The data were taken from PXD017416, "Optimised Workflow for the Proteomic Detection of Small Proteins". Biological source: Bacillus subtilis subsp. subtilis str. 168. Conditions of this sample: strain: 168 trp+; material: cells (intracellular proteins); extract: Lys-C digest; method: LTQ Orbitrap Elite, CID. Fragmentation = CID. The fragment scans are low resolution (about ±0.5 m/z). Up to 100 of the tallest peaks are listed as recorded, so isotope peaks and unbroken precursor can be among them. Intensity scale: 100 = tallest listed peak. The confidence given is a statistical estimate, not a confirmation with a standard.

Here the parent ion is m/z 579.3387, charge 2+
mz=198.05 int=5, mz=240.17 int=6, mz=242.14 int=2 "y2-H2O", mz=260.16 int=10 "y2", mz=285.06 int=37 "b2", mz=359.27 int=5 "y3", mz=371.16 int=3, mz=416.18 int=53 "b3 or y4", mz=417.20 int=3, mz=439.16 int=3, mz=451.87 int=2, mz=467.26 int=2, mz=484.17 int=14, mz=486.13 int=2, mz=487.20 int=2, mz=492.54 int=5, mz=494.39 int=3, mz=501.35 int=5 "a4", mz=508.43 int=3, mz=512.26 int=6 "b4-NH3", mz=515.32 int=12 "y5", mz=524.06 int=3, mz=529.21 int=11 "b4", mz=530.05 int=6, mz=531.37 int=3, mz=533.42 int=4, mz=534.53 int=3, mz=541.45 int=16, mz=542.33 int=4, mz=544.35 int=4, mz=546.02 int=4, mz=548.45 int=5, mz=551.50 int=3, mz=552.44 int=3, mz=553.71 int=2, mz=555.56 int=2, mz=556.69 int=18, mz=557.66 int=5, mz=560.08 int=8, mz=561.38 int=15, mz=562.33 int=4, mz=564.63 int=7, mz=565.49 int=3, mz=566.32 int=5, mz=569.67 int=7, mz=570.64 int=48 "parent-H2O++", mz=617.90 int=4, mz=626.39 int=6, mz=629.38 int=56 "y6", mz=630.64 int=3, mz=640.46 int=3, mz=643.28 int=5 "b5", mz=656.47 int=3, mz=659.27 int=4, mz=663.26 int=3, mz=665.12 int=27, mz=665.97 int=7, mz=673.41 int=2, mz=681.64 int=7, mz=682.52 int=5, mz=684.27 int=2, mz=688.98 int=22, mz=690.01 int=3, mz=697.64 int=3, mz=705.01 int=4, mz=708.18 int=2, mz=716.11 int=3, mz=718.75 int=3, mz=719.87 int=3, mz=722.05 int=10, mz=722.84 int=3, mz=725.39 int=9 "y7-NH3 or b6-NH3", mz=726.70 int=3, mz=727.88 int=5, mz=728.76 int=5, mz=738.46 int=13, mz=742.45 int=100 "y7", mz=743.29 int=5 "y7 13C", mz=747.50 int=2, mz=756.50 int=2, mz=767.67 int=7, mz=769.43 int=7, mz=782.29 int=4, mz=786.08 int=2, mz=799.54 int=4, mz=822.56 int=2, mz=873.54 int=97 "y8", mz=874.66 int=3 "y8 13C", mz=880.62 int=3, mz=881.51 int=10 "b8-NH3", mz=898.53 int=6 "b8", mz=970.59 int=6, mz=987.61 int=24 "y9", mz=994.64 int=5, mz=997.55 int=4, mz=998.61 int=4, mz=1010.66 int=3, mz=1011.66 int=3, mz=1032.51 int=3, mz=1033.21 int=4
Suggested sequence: [+57.0215]-LNMLNVGVIK - 0.55